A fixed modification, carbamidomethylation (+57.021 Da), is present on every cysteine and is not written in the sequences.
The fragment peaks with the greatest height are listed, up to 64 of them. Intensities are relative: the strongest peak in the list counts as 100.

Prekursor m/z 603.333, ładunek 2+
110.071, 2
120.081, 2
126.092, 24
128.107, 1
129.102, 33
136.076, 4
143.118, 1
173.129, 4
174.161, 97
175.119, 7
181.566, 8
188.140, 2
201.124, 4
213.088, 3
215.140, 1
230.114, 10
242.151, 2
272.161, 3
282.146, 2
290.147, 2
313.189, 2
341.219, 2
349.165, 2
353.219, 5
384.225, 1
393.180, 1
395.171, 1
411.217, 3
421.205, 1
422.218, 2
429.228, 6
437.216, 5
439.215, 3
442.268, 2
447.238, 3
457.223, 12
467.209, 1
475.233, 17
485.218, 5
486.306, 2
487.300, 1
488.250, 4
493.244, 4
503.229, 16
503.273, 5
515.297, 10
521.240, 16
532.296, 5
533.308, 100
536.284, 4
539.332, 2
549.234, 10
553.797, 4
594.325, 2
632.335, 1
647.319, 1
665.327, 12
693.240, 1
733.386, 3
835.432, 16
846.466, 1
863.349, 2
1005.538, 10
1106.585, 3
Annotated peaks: [(120.081, "immonium F"), (126.092, "immonium K(ac)-NH3"), (143.118, "immonium K(ac)"), (173.129, "a2"), (175.119, "y1"), (201.124, "b2"), (290.147, "y2"), (353.219, "b3-H2O"), (437.216, "y3"), (503.273, "y7^2+"), (536.284, "y4"), (553.797, "y8^2+"), (594.325, "p-H2O^2+"), (647.319, "y5-H2O"), (665.327, "y5"), (835.432, "y6"), (1005.538, "y7"), (1106.585, "y8")]
First choice: VTK[Acetyl]K[Acetyl]EVFDR
How sure: 90%
Lower-ranked matches: nothing close
Mods: acetylation on K3 and acetylation on K4
Theoretical neutral mass: 1204.6452 Da
Explained intensity: 21%
Bonds covered: 8 of 8
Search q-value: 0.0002
From protein: Histone transcription regulator 3 (HIR3, P47171)
Residues: 1631-1639
Taxon: Saccharomyces cerevisiae
Measured neutral mass: 1204.651 Da

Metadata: Sample species: Saccharomyces cerevisiae. Sample details: material: cells; medium: medium lacking leucine and uracil. Enzyme: trypsin. Instrument: Orbitrap Eclipse, HCD.